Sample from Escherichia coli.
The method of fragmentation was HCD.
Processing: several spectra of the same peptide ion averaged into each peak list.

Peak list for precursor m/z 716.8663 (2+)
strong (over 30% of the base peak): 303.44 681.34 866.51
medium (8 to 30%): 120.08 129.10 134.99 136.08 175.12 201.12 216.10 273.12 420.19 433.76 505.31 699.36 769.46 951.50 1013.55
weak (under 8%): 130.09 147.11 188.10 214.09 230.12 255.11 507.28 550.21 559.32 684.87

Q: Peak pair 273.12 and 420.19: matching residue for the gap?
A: A residue mass of 147.07, that of phenylalanine (F), matches the observed gap of 147.07.

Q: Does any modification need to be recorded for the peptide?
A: The answer is yes: oxidation on M5.

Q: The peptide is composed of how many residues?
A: A total of 13 residues.

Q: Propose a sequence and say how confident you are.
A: NTGFM[+15.9949]PPLAAIER
Reliability: firm, 99%
Close rivals: none

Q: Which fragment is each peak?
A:
866.51  y8
216.10  b2
433.76  y8²⁺
273.12  b3
1013.55  y9
120.08  imm F
420.19  b4
769.46  y7
175.12  y1
684.87  precursor-CH4SO²⁺
507.28  y9²⁺
559.32  y5
550.21  b5-NH3
188.10  a2
255.11  b3-H2O

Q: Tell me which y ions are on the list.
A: y1, y5, y7, y8 and y9.